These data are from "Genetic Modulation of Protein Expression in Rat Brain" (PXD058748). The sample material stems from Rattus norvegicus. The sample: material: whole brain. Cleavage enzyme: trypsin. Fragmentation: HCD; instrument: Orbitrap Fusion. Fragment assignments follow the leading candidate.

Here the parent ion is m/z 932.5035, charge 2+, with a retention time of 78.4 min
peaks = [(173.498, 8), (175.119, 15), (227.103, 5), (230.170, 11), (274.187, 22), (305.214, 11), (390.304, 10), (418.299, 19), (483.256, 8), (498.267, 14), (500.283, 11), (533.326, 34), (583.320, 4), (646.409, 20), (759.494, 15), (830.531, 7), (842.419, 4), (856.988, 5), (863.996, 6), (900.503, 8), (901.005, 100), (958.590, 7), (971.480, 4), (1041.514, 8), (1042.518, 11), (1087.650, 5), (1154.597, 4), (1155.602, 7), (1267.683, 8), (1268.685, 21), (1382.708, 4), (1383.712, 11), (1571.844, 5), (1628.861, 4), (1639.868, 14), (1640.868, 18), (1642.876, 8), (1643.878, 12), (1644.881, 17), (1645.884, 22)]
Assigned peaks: 175.119 [y1], 274.187 [y2], 305.214 [cleaved tag], 390.304 [a1], 418.299 [b1], 483.256 [y4-NH3], 500.283 [y4], 533.326 [b2], 646.409 [b3], 759.494 [b4], 830.531 [b5], 842.419 [y7-CH4SO], 900.503 [precursor-CH4SO++], 958.590 [b6], 1041.514 [y9-CH4SO], 1154.597 [y10-CH4SO], 1267.683 [y11-CH4SO], 1382.708 [y12-CH4SO]
Peptide candidates:
- [+304.2071]-LDLIAQQM[+15.9949]MPEVR: 55%
- [+304.2071]-LDLIAQQMM[+15.9949]PEVR: 45%